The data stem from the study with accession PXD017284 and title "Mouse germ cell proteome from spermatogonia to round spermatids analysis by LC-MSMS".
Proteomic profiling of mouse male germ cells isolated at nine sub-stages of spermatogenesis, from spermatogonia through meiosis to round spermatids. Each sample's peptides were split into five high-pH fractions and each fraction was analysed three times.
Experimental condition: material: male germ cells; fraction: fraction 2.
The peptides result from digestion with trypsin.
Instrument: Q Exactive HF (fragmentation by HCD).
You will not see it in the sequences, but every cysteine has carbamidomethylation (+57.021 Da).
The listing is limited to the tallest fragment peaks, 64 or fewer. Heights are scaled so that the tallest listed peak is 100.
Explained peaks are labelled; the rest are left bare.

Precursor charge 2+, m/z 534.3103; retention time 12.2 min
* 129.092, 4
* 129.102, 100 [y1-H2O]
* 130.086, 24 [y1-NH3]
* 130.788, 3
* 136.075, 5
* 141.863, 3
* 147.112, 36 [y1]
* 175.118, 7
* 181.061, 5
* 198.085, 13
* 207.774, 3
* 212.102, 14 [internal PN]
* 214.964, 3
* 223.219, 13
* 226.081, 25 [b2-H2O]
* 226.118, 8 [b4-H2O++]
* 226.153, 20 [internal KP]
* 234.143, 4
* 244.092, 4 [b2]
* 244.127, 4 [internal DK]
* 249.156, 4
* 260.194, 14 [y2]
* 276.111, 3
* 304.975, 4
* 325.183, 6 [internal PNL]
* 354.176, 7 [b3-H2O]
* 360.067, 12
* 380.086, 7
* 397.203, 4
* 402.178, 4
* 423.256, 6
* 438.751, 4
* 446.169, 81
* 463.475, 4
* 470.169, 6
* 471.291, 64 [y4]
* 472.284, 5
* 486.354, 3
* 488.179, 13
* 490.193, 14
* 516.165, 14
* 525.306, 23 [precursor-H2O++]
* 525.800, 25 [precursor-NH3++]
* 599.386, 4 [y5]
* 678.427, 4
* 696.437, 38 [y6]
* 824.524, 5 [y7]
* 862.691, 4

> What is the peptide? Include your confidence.
QDKPKPNLK, 0.99

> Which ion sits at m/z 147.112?
Identity of m/z 147.112: y1 - the last residue (K), charge 1+.

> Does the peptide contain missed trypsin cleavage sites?
No missed cleavages.